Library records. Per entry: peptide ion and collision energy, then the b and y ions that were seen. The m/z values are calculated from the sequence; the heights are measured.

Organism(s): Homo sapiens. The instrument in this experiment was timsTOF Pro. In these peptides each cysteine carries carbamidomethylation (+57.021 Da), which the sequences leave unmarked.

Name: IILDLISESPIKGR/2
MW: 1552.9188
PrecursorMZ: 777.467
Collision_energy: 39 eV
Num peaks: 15
340.259 621 b3
455.286 378 b4
568.370 429 b5
570.372 220 y5
657.404 367 y6
681.455 999 b6
768.487 277 b7
786.447 474 y7
873.479 655 y8
897.529 372 b8
984.561 231 b9
986.563 378 y9
1099.647 610 y10
1214.674 344 y11
1327.758 356 y12

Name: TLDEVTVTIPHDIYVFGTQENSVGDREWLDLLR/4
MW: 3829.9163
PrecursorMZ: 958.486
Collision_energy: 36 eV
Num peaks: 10
215.139 770 b2
330.166 415 b3
459.209 779 b4
558.277 593 b5
661.335 999 b12++
848.943 991 b15++
1068.029 305 y18++
1117.564 737 y19++
1381.680 618 y23++
1430.207 440 y24++

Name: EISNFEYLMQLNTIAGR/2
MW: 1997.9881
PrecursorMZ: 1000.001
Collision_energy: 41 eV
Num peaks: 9
416.262 514 y4
517.309 456 y5
631.352 999 y6
744.436 689 y7
883.383 562 b7
996.467 456 b8
1003.535 912 y9
1116.619 407 y10
1127.508 301 b9

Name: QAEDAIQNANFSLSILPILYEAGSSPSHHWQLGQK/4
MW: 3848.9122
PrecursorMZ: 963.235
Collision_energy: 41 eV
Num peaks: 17
223.142 999 y4++
329.146 570 b3
445.277 644 y4
573.336 446 y5
628.294 437 b6
756.352 734 b7
760.374 842 y14++
896.474 553 y7
906.427 602 y16++
941.432 446 b9
962.969 107 y17++
1068.037 685 y19++
1124.579 561 y20++
1202.544 487 b11
1224.637 883 y22++
1289.576 190 b12
1324.695 859 y24++